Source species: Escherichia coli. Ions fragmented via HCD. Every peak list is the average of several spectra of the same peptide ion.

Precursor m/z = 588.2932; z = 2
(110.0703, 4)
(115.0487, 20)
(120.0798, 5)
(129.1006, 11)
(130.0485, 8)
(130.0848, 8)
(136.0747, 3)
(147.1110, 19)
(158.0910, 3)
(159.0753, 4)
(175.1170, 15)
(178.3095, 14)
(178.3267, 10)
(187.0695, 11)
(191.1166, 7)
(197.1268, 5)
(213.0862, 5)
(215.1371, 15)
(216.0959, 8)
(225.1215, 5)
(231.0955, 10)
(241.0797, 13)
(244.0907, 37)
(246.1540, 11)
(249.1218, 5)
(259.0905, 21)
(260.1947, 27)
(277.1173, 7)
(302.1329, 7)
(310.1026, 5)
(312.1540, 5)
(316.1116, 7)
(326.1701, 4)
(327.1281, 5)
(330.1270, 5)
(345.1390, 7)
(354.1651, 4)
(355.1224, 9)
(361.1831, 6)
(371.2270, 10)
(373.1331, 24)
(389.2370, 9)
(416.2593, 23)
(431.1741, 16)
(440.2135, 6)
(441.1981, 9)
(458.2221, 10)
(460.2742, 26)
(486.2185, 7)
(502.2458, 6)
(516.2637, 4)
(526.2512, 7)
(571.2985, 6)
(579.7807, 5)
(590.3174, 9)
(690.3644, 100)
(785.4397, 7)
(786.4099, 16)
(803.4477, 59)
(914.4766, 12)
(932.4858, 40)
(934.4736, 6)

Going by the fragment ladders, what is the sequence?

The neutral mass calculated from the precursor m/z 588.2932 and charge 2+ is 1174.572 Da.

With water plus a proton (19.018) as the starting point, the y ladder from the C-terminus reads:
y1 147.1110: +128.0932 = K
y2 260.1947: +113.0837 = L/I
y3 389.2370: +129.0423 = E
y4 460.2742: +71.0372 = A
y6 690.3644: +230.0902 = a gap, perhaps E + T, or M + V
y7 803.4477: +113.0833 = L/I
y8 932.4858: +129.0381 = E
Subtract the last y ion from the whole peptide (MH+): 243.09 = a gap, perhaps D + Q, or E + N, or G + W

We read the b series from the N-terminus, starting from a proton (1.007):
b? 115.0487: +114.0414 = perhaps N, or G + G
b? 244.0907: +129.0420 = E
b? 373.1331: +129.0424 = E
b? 486.2185: +113.0854 = L/I

That gives {114.0414}EEL{230.0902}AELK; these steps do not settle the rest. L is written for L/I.

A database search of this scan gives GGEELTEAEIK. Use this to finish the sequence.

GG weighs 114.043, for the gap of 114.0414.
TE weighs 230.090, for the gap of 230.0902.
Calculated mass 1174.572 Da; observed 1174.572 Da.

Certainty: 99%
Labelled peaks: 115.0487 [b2]; 129.1006 [y1-H2O]; 130.0848 [y1-NH3]; 147.1110 [y1]; 159.0753 [internal GE-CO]; 187.0695 [internal GE]; 197.1268 [internal LT-H2O]; 213.0862 [internal TE-H2O]; 215.1371 [internal LT]; 216.0959 [a3]; 231.0955 [internal TE]; 241.0797 [internal EE-H2O]; 244.0907 [b3]; 259.0905 [internal EE]; 260.1947 [y2]; 302.1329 [internal TEA]; 316.1116 [internal GEE]; 330.1270 [internal EAE]; 345.1390 [a4]; 355.1224 [b4-H2O]; 371.2270 [y3-H2O]; 373.1331 [b4]; 389.2370 [y3]; 431.1741 [internal TEAE]; 458.2221 [a5]; 460.2742 [y4]; 486.2185 [b5]; 571.2985 [y5-H2O]; 579.7807 [precursor-NH3++]; 690.3644 [y6]; 785.4397 [y7-H2O]; 786.4099 [y7-NH3]; 803.4477 [y7]; 914.4766 [y8-H2O]; 932.4858 [y8]